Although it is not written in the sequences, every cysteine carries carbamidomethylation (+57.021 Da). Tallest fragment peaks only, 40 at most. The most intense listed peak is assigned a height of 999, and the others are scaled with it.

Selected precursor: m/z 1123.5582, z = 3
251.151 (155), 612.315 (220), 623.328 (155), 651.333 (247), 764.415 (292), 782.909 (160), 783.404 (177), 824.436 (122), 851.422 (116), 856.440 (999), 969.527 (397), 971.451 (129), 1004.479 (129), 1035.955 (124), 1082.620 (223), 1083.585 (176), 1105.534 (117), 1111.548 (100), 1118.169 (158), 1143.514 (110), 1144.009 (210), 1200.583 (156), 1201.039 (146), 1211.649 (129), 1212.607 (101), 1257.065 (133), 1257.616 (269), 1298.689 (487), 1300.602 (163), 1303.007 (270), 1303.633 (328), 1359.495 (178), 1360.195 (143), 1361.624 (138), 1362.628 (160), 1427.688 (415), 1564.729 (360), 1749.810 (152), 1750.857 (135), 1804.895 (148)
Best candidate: VIWDHLSTMYDMQALHESEILPFPNPER
Chance of being right: 0.90
Modified residues: none | Chemical formula: C152H226N38O45S2 | Calculated mass: 3367.6006 Da | Error: +15.5 ppm | Backbone bonds with an ion: 11 of 27 | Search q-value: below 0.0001 | Residues the ladder does not order: V1-H5, S7-D11, M12-L15, P22-F23, P24-R28
Peak labels:
251.151 155 internal HL
612.315 220 y5+
623.328 155 none
651.333 247 b5+
764.415 292 b6+
782.909 160 y13++
783.404 177 y13++ 13C
824.436 122 none
851.422 116 none
856.440 999 y7+
969.527 397 y8+
971.451 129 b16++
1004.479 129 none
1035.955 124 b17++
1082.620 223 y9+
1083.585 176 none
1105.534 117 none
1111.548 100 none
1118.169 158 none
1143.514 110 none
1144.009 210 b19++
1200.583 156 b20++
1201.039 146 none
1211.649 129 y10+
1212.607 101 none
1257.065 133 none
1257.616 269 none
1298.689 487 y11+
1300.602 163 none
1303.007 270 none
1303.633 328 none
1359.495 178 none
1360.195 143 none
1361.624 138 b11+
1362.628 160 b11+ 13C
1427.688 415 y12+
1564.729 360 none
1749.810 152 none
1750.857 135 none
1804.895 148 none

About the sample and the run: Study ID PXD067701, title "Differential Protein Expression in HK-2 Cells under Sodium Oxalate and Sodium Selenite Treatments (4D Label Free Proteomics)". The sample was prepared from Homo sapiens. Conditions of this sample: strain: HK-2; material: cells; treatment: sodium oxalate. The proteins were cleaved with trypsin. Mass spectrometer: Q Exactive. Fragmentation method: HCD.